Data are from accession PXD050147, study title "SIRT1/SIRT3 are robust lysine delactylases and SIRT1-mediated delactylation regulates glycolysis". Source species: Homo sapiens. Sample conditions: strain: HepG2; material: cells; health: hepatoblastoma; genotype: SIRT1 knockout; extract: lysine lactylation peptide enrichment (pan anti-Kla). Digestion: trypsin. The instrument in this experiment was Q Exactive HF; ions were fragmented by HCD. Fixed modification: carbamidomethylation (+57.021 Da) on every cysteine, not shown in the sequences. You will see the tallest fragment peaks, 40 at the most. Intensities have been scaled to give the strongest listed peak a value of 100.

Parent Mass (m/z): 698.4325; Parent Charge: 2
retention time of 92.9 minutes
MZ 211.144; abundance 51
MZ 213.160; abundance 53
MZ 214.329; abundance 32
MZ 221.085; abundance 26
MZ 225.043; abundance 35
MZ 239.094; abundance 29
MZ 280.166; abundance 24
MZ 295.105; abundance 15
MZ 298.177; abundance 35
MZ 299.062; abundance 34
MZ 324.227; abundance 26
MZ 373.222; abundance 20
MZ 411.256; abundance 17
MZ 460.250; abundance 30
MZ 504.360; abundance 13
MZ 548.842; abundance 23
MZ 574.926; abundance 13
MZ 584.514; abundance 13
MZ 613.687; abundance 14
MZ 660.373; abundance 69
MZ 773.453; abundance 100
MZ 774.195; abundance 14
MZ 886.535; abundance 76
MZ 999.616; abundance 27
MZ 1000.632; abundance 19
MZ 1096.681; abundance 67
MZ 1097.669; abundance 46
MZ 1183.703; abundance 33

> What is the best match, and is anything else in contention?
1) VLSPLIIK[Lactyl]STPR	90%

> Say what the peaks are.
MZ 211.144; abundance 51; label internal-PL
MZ 213.160; abundance 53; label b2+
MZ 214.329; abundance 32; label n/a
MZ 221.085; abundance 26; label n/a
MZ 225.043; abundance 35; label n/a
MZ 239.094; abundance 29; label n/a
MZ 280.166; abundance 24; label internal-LSP-H2O
MZ 295.105; abundance 15; label n/a
MZ 298.177; abundance 35; label internal-LSP
MZ 299.062; abundance 34; label n/a
MZ 324.227; abundance 26; label internal-PLI
MZ 373.222; abundance 20; label y3+
MZ 411.256; abundance 17; label n/a
MZ 460.250; abundance 30; label y4+
MZ 504.360; abundance 13; label n/a
MZ 548.842; abundance 23; label y9++
MZ 574.926; abundance 13; label n/a
MZ 584.514; abundance 13; label n/a
MZ 613.687; abundance 14; label n/a
MZ 660.373; abundance 69; label y5+
MZ 773.453; abundance 100; label y6+
MZ 774.195; abundance 14; label n/a
MZ 886.535; abundance 76; label y7+
MZ 999.616; abundance 27; label y8+
MZ 1000.632; abundance 19; label n/a
MZ 1096.681; abundance 67; label y9+
MZ 1097.669; abundance 46; label n/a
MZ 1183.703; abundance 33; label y10+